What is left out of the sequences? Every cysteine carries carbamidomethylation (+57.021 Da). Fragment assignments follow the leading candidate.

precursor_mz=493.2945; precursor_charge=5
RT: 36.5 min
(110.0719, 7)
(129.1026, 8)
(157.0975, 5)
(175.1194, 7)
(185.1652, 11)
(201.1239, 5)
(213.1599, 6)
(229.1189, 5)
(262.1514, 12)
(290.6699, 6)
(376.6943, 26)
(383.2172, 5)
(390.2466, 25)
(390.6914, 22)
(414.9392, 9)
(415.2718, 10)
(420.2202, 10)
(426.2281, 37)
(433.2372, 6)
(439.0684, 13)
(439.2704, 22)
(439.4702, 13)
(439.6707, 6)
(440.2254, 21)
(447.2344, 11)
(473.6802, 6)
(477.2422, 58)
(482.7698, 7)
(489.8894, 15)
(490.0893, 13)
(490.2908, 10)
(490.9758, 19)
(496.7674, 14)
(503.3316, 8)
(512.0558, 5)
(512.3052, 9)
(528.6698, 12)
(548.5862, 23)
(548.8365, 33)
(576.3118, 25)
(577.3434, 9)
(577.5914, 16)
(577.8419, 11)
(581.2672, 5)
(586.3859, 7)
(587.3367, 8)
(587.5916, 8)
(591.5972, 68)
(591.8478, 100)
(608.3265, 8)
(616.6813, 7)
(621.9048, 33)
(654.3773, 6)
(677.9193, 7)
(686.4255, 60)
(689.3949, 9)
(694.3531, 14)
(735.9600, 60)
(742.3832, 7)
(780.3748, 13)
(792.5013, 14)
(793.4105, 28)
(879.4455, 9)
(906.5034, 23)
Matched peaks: y1 +R at 175.12; y2 +S at 262.15; y3 +K at 390.25; y4 +I at 503.33; y10^2 at 586.39; y11^2 +A at 621.90; y11^3 at 414.94; y12^2 +E at 686.43; y13^2 +V at 735.96; y13^3 at 490.98; y14^2 +I at 792.50; y14^3 at 528.67; y19^5 at 439.07; b2 +VG at 157.10; b7 at 742.38; b8 +H at 879.45; b8^2 at 440.23; b9^2 +I at 496.77; y12-NH3^2 at 677.92; a2 at 129.10; p-NH3^5 at 489.89; immonium H at 110.07; y11^3 13C at 415.27; y19^5 13C at 439.27; y19^5 13C2 at 439.47; y19^5 13C3 at 439.67; p-NH3^5 13C at 490.09; p-NH3^5 13C2 at 490.29
Rank 1: VGDLRNSHIVEASIRAKLIKSR (99%)
Precursor mass error: +4.9 ppm; Observed mass: 2461.436 Da

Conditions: Species sampled: Homo sapiens. Peptides were produced with trypsin as the protease. The technique used to fragment the peptides was HCD.